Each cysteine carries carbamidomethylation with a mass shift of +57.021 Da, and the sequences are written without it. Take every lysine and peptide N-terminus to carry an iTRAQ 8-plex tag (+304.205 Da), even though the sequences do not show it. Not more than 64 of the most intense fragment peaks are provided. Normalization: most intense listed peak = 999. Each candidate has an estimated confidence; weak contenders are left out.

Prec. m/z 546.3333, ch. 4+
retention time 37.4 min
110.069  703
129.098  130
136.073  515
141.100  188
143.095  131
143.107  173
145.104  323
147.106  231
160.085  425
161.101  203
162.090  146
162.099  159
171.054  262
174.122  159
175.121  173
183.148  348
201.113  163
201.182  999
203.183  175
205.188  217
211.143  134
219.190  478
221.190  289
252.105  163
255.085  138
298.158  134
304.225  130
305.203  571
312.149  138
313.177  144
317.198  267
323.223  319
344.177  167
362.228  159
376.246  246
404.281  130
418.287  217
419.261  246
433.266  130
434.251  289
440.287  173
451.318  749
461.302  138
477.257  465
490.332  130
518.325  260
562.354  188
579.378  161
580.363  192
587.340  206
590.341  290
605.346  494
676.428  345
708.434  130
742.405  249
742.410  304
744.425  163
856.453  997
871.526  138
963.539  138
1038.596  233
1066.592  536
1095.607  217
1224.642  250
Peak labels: 451.32 y1, 579.38 y2, 676.43 y3, 419.26 b1, 518.33 b2, 605.35 b3, 742.41 b4, 856.45 b5, 477.26 b6(2+), 1066.59 b7, 590.34 b8(2+), 562.35 y2-NH3, 587.34 b3-H2O, 490.33 a2, 1038.60 a7, 110.07 H immonium
Peptide call: NVSHNPLLLLTPQK [very high, 99%]
Modifications: only the fixed ones | Elemental formula: C85[13C]14H168N26[15N]2O26 | Calculated monoisotopic mass: 2181.3095 Da | Share of listed intensity explained: 36% | Bonds covered: 11 of 13 | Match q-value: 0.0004 | From protein: Cytosolic phospholipase A2 (Pla2g4a, P47713) | Residues: 258-271 | Observed mass: 2181.304 Da

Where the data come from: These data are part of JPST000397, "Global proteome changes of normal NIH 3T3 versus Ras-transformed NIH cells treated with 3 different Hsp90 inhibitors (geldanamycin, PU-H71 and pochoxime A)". Sample source (organism): Mus musculus. Conditions of this sample: material: cultured fibroblast cells; time: 24 h treatment; medium: DMEM with 10% fetal bovine serum; mixed in run: normal NIH-3T3 and Ras-transformed NIH-3T3 cells treated with vehicle (DMSO), geldanamycin, PU-H71 or pochoxime A. For digestion, trypsin was used. Run on TripleTOF 5600.